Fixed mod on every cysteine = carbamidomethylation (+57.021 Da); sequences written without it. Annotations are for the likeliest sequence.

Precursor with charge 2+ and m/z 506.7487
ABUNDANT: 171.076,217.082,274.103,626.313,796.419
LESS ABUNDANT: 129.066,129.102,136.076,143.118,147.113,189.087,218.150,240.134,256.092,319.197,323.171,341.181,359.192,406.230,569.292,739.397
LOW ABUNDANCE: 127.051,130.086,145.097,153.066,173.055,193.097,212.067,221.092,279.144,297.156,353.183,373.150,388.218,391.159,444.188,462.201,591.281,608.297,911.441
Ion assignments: 129.10: y1-H2O, 130.09: y1-NH3, 136.08: imm. Y, 147.11: y1, 173.06: internal-DG, 189.09: a2, 193.10: internal-GY-CO, 217.08: b2, 218.15: y2, 221.09: internal-GY, 256.09: b3-H2O, 274.10: b3, 319.20: y3, 388.22: y4-H2O, 406.23: y4, 569.29: y5, 608.30: y6-H2O, 626.31: y6, 739.40: y7, 796.42: y8, 911.44: y9
Candidate peptides:
#1 TDGIGYSTAK (near certain, 99%)
Theoretical neutral mass: 1011.4873 Da; Precursor mass error: -4.4 ppm; Explained intensity: 67%; Precursor neutral mass: 1011.483 Da; Order not fixed by the main ion series: none

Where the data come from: Sampled organism(s): Homo sapiens. Precursor fragmentation: HCD.